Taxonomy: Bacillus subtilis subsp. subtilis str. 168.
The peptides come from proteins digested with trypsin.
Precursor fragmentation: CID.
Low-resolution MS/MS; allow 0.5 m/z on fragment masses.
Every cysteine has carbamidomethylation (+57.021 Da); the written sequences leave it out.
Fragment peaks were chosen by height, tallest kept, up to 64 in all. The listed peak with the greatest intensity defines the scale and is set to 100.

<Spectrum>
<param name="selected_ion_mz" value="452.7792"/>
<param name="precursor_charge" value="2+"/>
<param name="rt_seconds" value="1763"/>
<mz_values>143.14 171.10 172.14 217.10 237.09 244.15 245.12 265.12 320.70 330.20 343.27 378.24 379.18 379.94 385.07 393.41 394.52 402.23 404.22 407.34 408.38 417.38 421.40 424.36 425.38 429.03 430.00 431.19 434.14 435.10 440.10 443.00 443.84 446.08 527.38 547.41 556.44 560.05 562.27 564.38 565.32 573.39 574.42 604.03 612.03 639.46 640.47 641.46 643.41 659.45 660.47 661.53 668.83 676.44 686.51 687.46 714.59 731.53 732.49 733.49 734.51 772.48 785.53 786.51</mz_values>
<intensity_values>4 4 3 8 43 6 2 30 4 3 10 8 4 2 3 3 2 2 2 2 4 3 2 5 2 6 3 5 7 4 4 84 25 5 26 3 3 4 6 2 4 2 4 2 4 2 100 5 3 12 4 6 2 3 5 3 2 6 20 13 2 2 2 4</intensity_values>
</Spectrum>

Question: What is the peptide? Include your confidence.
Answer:
#1 TYIAIVPK	98%

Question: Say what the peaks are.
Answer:
237.09  a2
244.15  y2
265.12  b2
343.27  y3
378.24  b3
431.19  b4-H2O
527.38  y5
562.27  b5
640.47  y6
641.46  y6 M+1
643.41  b6-H2O
786.51  y7-NH3

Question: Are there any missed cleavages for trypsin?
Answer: Count: 0.

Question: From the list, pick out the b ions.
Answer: b2, b3 and b5.

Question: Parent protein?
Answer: Lactate utilization protein C (lutC, O32259), residues 171 to 178.